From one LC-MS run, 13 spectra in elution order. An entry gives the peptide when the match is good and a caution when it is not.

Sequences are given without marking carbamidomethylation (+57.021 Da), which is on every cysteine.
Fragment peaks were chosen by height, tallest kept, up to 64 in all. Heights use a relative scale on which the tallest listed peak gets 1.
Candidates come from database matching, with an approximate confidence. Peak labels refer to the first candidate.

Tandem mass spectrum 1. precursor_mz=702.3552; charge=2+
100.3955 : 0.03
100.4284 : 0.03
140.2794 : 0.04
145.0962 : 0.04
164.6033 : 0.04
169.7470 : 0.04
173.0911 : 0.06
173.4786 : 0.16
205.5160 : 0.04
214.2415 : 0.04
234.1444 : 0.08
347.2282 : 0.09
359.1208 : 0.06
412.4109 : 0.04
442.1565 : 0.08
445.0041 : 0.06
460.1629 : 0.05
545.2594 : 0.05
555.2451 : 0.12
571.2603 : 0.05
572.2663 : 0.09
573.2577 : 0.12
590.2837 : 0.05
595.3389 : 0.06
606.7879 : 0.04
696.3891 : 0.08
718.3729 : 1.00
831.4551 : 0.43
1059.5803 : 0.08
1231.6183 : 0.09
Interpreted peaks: 718.3729 = y8; 831.4551 = y9 +I; 1059.5803 = y11 +N(+0.98)I; 1231.6183 = y13 +GD; 173.0911 = b2 +TA; 460.1629 = b5 +GDN(+0.98); 573.2577 = b6 +I; 442.1565 = b5-H2O; 555.2451 = b6-H2O; 145.0962 = a2; 545.2594 = a6; 359.1208 = internal AGDN(+0.98)
What it could be:
1) TAGDN(+0.98)IIPSSTGAAK [highly likely]
Mods: deamidation on N5 | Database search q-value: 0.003 | Stretches of unproven order: T1-A2, G3-D4, P8-K15

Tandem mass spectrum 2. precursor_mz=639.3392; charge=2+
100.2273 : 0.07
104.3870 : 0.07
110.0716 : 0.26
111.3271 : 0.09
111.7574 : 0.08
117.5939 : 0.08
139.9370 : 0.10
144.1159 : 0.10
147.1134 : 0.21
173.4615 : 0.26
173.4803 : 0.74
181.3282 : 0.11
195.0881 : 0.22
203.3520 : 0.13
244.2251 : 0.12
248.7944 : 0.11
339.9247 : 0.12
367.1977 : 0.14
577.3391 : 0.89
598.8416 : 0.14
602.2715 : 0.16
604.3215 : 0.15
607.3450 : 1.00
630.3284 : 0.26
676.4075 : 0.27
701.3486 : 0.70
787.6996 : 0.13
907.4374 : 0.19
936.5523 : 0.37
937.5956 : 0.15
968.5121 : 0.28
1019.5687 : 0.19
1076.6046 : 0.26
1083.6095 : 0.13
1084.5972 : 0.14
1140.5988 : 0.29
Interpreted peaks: 147.1134 = y1 +K; 367.1977 = y3 +GY; 577.3391 = y5 +PL; 676.4075 = y6 +V; 936.5523 = y8 +IF; 1083.6095 = y9 +M(+15.99); 1140.5988 = y10 +G; 195.0881 = b2 +HG; 602.2715 = b5 +M(+15.99)IF; 701.3486 = b6 +V; 968.5121 = b9 +PLG; 607.3450 = p-CH4SO^2; 630.3284 = p-H2O^2; 110.0716 = imm(H)
What it could be:
1) HGM(+15.99)IFVPLGYK [almost certain]
Mods: oxidation on M3 | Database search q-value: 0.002 | Species: Schizosaccharomyces japonicus | Stretches of unproven order: I4-F5, P7-L8

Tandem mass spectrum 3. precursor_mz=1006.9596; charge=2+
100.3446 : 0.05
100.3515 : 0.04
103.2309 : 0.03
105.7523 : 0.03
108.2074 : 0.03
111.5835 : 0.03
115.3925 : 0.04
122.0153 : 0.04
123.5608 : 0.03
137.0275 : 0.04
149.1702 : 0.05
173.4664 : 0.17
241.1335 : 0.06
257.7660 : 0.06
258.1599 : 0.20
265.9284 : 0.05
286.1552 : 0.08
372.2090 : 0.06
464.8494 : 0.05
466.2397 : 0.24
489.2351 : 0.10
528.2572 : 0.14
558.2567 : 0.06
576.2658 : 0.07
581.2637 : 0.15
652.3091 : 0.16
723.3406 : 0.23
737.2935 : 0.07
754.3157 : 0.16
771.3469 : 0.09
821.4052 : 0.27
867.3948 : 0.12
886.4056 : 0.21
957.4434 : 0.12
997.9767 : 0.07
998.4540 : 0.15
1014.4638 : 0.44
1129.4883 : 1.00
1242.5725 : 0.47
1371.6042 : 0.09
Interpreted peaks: 466.2397 = y4; 581.2637 = y5 +D; 652.3091 = y6 +A; 723.3406 = y7 +A; 886.4056 = y8 +Y; 957.4434 = y9 +A; 1014.4638 = y10 +G; 1129.4883 = y11 +N(+0.98); 1242.5725 = y12 +L; 1371.6042 = y13 +E; 286.1552 = b2 +WV; 528.2572 = b5 +GNA; 771.3469 = b7 +NE; 754.3157 = b7-NH3; 867.3948 = b8-NH3; 258.1599 = a2; 998.4540 = p-NH3^2
What it could be:
1) WVGNANELN(+0.98)GAYAADGYAR [almost certain]
Mods: deamidation on N9 | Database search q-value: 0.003 | Stretches of unproven order: W1-V2, G3-A5, G16-R19

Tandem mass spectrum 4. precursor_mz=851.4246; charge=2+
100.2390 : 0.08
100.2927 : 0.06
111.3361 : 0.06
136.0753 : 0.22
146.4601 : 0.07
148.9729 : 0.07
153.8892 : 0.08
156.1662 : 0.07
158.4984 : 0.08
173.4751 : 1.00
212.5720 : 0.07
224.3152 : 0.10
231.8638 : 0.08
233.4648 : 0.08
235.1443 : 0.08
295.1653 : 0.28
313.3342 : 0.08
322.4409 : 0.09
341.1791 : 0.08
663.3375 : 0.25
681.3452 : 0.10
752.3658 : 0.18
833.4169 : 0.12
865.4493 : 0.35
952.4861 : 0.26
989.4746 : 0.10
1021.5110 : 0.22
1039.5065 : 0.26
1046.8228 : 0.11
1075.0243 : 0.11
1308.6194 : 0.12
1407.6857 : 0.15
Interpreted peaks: 295.1653 = y2 +YL; 663.3375 = y6; 752.3658 = b7; 865.4493 = b8 +L; 952.4861 = b9 +S; 1039.5065 = b10 +S; 1308.6194 = b13 +PDG; 1407.6857 = b14 +V; 1021.5110 = b10-H2O; 136.0753 = imm(Y)
What it could be:
1) IAHNTSQLSSPDGVYL [highly likely]
Mods: none | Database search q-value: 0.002 | Species: Schizosaccharomyces japonicus | Stretches of unproven order: I1-Q7, P11-G13, Y15-L16

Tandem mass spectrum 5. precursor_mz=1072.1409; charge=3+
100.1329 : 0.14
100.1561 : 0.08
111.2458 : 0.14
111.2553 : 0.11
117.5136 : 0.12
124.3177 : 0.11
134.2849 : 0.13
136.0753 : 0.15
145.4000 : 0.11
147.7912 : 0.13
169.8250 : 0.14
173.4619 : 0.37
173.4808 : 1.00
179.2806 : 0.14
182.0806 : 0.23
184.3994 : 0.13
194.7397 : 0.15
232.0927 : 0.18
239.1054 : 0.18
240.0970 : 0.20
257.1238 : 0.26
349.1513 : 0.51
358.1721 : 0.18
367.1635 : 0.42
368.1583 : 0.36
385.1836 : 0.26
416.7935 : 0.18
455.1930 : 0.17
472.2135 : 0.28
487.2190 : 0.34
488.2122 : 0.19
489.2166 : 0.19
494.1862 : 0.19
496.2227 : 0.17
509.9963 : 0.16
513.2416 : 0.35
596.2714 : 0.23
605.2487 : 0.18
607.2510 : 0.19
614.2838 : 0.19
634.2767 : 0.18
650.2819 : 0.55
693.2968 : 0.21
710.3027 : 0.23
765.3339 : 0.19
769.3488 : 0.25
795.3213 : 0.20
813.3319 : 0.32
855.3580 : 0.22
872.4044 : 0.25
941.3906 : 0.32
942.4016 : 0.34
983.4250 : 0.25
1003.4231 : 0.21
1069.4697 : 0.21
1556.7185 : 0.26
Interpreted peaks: 182.0806 = y1 +Y; 239.1054 = y2 +G; 367.1635 = y3 +Q; 596.2714 = y5 +TQ; 710.3027 = y6 +N; 487.2190 = b5; 650.2819 = b6 +Y; 813.3319 = b7 +Y; 941.3906 = b8 +Q; 1069.4697 = b9 +Q; 349.1513 = y3-H2O; 693.2968 = y6-NH3; 855.3580 = y7-H2O; 1003.4231 = y8-NH3; 795.3213 = b7-H2O; 358.1721 = internal QQT; 385.1836 = internal QQQ; 455.1930 = internal QYY; 513.2416 = internal QQQQ; 136.0753 = imm(Y); 942.4016 = b8 13C
What it could be:
1) GVSDQYYQQQQQQQQQTQFYNTQQGY [highly likely]
Mods: none | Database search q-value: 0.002 | Species: Schizosaccharomyces japonicus | Stretches of unproven order: G1-Q5, Q10-Y20, T22-Q23

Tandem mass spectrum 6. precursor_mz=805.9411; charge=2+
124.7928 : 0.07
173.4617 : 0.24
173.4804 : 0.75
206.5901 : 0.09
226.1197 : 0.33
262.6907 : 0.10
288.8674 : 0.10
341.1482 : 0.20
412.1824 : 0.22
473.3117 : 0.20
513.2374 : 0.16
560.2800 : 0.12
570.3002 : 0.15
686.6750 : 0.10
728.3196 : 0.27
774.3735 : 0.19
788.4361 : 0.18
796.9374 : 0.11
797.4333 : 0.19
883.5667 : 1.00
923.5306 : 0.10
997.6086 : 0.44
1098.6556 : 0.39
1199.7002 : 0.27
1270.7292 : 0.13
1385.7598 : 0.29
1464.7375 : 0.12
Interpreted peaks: 473.3117 = y5; 883.5667 = y9; 997.6086 = y10 +N; 1098.6556 = y11 +T; 1199.7002 = y12 +T; 1270.7292 = y13 +A; 1385.7598 = y14 +D; 226.1197 = b2 +PQ; 341.1482 = b3 +D; 412.1824 = b4 +A; 513.2374 = b5 +T; 728.3196 = b7 +TN; 796.9374 = p-H2O^2; 797.4333 = p-NH3^2
What it could be:
1) PQDATTNPSLILAAAK [highly likely]
Mods: none | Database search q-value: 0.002 | Species: Schizosaccharomyces japonicus | Stretches of unproven order: P1-Q2, P8-I11, L12-K16

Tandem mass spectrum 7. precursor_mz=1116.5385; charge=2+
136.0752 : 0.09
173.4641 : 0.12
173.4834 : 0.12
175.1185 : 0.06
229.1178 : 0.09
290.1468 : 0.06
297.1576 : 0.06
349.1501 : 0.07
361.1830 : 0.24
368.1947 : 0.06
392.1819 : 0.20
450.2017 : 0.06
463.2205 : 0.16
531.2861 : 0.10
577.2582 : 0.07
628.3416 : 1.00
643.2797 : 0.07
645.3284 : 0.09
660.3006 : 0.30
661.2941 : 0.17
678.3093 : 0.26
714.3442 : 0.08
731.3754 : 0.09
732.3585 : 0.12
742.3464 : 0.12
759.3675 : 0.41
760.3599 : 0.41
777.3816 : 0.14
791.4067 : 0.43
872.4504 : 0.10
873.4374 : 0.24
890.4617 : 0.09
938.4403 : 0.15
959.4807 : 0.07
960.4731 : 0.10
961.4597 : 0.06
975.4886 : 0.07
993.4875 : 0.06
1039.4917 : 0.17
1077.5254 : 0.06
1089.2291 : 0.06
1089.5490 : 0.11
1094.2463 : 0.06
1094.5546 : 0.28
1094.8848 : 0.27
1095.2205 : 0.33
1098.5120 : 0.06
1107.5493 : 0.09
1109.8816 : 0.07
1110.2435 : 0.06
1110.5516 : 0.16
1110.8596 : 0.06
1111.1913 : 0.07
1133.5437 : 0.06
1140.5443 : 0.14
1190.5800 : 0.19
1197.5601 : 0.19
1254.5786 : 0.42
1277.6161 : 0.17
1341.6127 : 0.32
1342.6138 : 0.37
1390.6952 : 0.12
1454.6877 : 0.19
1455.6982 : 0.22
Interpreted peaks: 175.1185 = y1 +R; 290.1468 = y2 +D; 361.1830 = y3 +A; 531.2861 = y5 +GI; 628.3416 = y6 +P; 791.4067 = y7 +Y; 229.1178 = b2 +DL; 392.1819 = b3 +Y; 136.0752 = imm(Y)
What it could be:
1) DLYGNIVMSGGTTMYPGIADR with an M+1 precursor [more likely than not]

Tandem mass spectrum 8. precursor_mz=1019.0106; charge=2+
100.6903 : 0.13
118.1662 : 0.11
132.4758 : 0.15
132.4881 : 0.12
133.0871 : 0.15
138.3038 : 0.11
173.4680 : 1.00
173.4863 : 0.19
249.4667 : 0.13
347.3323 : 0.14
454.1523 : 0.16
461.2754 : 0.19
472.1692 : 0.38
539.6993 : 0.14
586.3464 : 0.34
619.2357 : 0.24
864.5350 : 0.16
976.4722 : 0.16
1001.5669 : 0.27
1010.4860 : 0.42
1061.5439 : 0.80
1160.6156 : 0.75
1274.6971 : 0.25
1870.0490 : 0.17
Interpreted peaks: 461.2754 = y4; 1061.5439 = y10; 1160.6156 = y11 +V; 976.4722 = b9; 472.1692 = b5-NH3; 619.2357 = b6-NH3; 1010.4860 = p-NH3^2
What it could be:
1) QASSDFQIVGDDLTVTNVK [about even]

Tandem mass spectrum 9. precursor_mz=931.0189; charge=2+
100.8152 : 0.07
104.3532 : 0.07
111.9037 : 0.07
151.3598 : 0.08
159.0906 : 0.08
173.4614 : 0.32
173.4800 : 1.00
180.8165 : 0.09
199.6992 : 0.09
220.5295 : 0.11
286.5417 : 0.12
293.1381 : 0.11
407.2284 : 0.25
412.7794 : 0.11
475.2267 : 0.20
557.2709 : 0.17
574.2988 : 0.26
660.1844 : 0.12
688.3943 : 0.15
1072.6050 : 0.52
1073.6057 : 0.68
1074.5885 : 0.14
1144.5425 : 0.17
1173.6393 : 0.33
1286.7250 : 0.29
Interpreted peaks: 407.2284 = y3 +PYK; 688.3943 = y6 +PAL; 1072.6050 = y10; 1173.6393 = y11 +T; 1286.7250 = y12 +L; 475.2267 = b4; 574.2988 = b5 +V; 557.2709 = b5-NH3; 1073.6057 = y10 13C
What it could be:
1) VFNNVLTPVTSPALPYK with an M+1 precursor [highly likely]
Mods: none | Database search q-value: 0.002 | Species: Schizosaccharomyces japonicus | Stretches of unproven order: V1-N4, P8-S11, P12-L14, P15-K17

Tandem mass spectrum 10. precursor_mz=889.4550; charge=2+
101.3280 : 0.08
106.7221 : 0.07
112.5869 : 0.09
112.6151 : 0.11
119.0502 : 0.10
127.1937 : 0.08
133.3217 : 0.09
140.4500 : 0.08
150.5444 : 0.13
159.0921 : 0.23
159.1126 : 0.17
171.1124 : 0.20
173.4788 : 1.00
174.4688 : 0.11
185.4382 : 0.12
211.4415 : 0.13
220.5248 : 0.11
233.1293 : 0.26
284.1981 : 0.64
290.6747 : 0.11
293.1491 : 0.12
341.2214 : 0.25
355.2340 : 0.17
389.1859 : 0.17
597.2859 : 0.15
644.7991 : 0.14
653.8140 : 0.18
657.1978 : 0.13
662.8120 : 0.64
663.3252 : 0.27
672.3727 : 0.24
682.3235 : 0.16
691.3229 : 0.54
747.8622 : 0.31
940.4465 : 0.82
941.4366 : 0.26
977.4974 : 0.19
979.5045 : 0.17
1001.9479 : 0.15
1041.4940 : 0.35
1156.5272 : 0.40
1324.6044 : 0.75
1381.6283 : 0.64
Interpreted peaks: 940.4465 = y8; 1041.4940 = y9 +T; 1156.5272 = y10 +D; 1324.6044 = y12 +PA; 662.8120 = y12^2; 1381.6283 = y13 +G; 691.3229 = y13^2; 747.8622 = y14^2 +I; 171.1124 = b2 +AV; 284.1981 = b3 +I; 653.8140 = y12-H2O^2; 682.3235 = y13-H2O^2
What it could be:
1) AVIIGPADTPFEDGTFK [highly likely]
Mods: none | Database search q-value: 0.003 | Species: Schizosaccharomyces japonicus | Stretches of unproven order: A1-V2, P6-A7, P10-K17

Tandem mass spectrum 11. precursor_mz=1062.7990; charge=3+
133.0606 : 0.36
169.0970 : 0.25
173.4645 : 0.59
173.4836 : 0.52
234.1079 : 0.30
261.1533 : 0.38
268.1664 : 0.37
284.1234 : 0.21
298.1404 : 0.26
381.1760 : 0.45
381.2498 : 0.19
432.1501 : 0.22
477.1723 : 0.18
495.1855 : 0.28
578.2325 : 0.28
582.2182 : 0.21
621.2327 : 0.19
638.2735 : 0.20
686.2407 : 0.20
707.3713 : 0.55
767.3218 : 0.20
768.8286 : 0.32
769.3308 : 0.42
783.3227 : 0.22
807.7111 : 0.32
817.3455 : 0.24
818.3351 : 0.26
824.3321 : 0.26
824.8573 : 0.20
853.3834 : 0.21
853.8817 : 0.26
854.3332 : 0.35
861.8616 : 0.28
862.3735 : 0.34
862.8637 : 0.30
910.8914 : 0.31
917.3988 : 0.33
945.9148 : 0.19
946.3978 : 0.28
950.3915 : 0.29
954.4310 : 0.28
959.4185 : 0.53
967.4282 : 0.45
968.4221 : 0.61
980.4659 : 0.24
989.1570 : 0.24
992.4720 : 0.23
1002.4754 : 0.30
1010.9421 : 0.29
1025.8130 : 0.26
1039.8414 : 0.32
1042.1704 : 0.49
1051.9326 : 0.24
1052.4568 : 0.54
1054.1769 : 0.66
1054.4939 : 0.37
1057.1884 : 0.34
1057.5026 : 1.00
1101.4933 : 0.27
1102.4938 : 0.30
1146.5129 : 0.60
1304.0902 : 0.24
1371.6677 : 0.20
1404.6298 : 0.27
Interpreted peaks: 133.0606 = y1 +N; 234.1079 = y2 +T; 495.1855 = y4 +CT; 582.2182 = y5 +S; 854.3332 = y8 +SNA; 968.4221 = y26^3; 284.1234 = b3 +DAP; 578.2325 = b5 +MY; 824.3321 = b7 +VM(+15.99); 861.8616 = b15^2; 945.9148 = b17^2 +PA; 477.1723 = y4-H2O; 950.3915 = y9-NH3; 1101.4933 = b20-H2O^2; 298.1404 = internal PAE
What it could be:
1) DAPMYVM(+15.99)GVNHTEFNPAETVISNASCTTN [highly likely]
Mods: oxidation on M7 | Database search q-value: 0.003 | Stretches of unproven order: D1-P3, M4-Y5, V6-M7, G8-N15, P16-A17, E18-I21, S22-A24, C26-T27

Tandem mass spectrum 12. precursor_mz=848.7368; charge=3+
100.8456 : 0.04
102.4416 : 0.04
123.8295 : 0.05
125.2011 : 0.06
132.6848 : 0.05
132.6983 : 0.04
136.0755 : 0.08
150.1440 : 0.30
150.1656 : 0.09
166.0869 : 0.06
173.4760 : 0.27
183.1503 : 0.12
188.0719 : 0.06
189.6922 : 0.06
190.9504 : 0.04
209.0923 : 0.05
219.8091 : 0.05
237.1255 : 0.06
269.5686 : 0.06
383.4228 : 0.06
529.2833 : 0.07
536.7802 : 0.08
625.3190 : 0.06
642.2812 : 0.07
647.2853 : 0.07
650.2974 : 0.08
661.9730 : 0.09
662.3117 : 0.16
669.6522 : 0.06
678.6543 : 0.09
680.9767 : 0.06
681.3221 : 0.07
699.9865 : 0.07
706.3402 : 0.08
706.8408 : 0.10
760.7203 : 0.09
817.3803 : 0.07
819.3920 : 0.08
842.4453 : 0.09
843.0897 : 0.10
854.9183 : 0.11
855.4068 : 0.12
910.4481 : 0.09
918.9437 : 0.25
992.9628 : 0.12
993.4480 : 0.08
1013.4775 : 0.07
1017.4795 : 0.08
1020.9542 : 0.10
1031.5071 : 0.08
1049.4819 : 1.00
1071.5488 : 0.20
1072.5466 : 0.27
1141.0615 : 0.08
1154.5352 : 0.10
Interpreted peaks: 166.0869 = y1 +F; 237.1255 = y2 +A; 706.3402 = b14^2; 819.3920 = b16^2 +PE; 854.9183 = b17^2 +A; 918.9437 = b18^2 +Q; 1020.9542 = b20^2 +M(+15.99)G; 1049.4819 = b21^2 +G; 1154.5352 = b23^2 +PI; 706.8408 = b14^2 13C
What it could be:
1) FSGGSHGFLIGHVDPEAQM(+15.99)GGPIAF [highly likely]
Mods: oxidation on M19 | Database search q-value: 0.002 | Species: Schizosaccharomyces japonicus | Stretches of unproven order: F1-D14, P15-E16, M19-G20, P22-I23

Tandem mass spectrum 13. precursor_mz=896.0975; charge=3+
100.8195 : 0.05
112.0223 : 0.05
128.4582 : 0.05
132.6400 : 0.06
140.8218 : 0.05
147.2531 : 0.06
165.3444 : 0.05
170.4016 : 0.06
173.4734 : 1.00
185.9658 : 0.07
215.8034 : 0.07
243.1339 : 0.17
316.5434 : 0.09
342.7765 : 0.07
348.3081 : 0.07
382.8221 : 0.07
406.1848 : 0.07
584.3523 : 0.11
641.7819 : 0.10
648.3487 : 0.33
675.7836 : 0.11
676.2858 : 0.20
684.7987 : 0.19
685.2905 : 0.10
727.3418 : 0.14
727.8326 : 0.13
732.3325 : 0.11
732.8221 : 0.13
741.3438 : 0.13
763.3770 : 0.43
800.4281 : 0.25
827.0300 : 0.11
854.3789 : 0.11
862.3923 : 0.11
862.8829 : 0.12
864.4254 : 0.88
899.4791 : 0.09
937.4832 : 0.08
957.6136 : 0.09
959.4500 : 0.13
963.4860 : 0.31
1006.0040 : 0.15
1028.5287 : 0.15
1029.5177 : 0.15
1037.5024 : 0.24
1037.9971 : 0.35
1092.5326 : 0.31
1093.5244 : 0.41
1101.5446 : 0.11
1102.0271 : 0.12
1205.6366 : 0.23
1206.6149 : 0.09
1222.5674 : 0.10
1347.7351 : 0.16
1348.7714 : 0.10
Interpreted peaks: 648.3487 = y6; 763.3770 = y7 +D; 864.4254 = y8 +T; 963.4860 = y9 +V; 1092.5326 = y10 +E; 1205.6366 = y11 +L; 959.4500 = y17^2; 1037.5024 = y19^2 +GV; 1101.5446 = y20^2 +Q; 1222.5674 = y22^2 +NQ; 243.1339 = b2 +IE; 584.3523 = y6-CH4SO; 800.4281 = y8-CH4SO; 1037.9971 = y19^2 13C
What it could be:
1) IENQQGVNNFDSILEVTDGVM(+15.99)VAR, carrying a sodium ion in place of a proton (+21.982 Da) at an undetermined site [about even]

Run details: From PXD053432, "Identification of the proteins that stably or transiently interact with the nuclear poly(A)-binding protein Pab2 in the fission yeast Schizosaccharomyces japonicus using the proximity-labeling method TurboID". Derived from Schizosaccharomyces japonicus. Experimental condition: material: vegetative cells; genotype: Pab2-TurboID fusion; treatment: bait: Pab2-TurboID proximity labeling; extract: streptavidin enrichment of biotinylated proteins. Proteins were subjected to digestion with trypsin. Instrument and fragmentation method: Orbitrap Fusion, HCD.